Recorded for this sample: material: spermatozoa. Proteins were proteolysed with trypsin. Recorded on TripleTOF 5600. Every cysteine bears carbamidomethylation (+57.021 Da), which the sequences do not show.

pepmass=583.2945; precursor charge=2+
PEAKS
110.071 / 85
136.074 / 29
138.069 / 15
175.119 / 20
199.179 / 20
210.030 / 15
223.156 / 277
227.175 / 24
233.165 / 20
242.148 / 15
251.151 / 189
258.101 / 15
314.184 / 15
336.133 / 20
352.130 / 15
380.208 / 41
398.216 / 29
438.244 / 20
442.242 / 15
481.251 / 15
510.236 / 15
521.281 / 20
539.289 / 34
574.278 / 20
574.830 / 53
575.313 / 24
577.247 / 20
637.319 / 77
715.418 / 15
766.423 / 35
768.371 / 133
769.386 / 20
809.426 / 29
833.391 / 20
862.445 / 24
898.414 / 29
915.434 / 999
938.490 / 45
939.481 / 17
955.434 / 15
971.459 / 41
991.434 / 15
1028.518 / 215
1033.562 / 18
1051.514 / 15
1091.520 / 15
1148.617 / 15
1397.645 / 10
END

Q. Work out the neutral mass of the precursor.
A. The value is 1164.574 Da, the product of (m/z − 1.00728) and 2.

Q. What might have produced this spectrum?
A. HIFMGYLER
Confidence: 99%

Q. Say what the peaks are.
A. y7 = 915.434 | a2 = 223.156 | y8 = 1028.518 | b2 = 251.151 | y6 = 768.371 | immonium H = 110.071 | y5 = 637.319 | b3-H2O = 380.208 | immonium Y = 136.074 | y7-NH3 = 898.414 | b3 = 398.216 | parent-H2O++ = 574.278 | y1 = 175.119 | internal-MGY = 352.130

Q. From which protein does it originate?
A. Long-chain-fatty-acid--CoA ligase ACSBG2 (ACSBG2, A0A4X1VSP4), residues 478 to 486 (not unique: other genes encoding it, 7).

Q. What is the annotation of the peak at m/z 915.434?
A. m/z 915.434 is y7: the last 7 residues (FMGYLER), charge 1+.

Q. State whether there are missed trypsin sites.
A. No missed sites.